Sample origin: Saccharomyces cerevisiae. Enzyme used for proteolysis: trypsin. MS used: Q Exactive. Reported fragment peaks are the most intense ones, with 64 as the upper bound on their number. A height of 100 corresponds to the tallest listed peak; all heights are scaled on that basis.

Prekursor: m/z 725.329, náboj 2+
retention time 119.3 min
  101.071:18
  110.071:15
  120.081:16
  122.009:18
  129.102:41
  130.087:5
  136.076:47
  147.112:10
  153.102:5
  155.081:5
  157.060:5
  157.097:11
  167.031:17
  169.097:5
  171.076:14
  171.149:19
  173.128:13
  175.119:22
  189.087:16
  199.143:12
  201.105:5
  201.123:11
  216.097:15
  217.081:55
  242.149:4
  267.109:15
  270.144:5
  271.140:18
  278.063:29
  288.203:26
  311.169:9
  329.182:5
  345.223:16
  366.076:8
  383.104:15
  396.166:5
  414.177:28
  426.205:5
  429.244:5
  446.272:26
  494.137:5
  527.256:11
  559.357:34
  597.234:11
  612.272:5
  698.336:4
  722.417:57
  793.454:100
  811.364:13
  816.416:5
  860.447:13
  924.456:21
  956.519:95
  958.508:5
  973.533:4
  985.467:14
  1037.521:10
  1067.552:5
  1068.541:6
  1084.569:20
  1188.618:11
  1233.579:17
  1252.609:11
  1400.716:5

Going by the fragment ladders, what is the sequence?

Given a precursor m/z of 725.329 and a charge of 2+, the neutral mass equals 1448.643 Da.

y ions: C-terminus first, starting mass water plus a proton (19.018):
y1 175.119: +156.101 = R
y2 288.203: +113.084 = L/I
y3 345.223: +57.020 = G
y4 446.272: +101.049 = T
y5 559.357: +113.085 = L/I
y6 722.417: +163.060 = Y
y7 793.454: +71.037 = A
y8 956.519: +163.065 = Y
y9 1084.569: +128.050 = Q
y10 1233.579: +149.010 = C(+45.99)
Delta mass, final y ion to intact peptide (MH+): 216.07 = tentatively D + T, or E + S, order unknown

Starting from a proton (1.007), the b series reads from the N-terminus:
b2 217.081: +216.074 = tentatively D + T, or E + S, order unknown
b3 366.076: +148.995 = C(+45.99)
b4 494.137: +128.061 = Q

Partial sequence: <216.074>C(+45.99)QYAYLTGLR. Each L may be isoleucine.

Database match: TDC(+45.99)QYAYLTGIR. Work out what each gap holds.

216.074 Da is TD, whose residues add up to 216.075.
The peptide's calculated mass is 1448.643 Da.

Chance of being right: 0.99
Ions assigned:
y1 +R: 175.119
y2 +I: 288.203
y3 +G: 345.223
y4 +T: 446.272
y5 +L: 559.357
y6 +Y: 722.417
y7 +A: 793.454
y8 +Y: 956.519
y9 +Q: 1084.569
y10 +C(+45.99): 1233.579
b2 +TD: 217.081
b3 +C(+45.99): 366.076
b4 +Q: 494.137
y4-NH3: 429.244
y9-NH3: 1067.552
a2: 189.087
int C(+45.99)Q: 278.063
Q immonium: 101.071
Y immonium: 136.076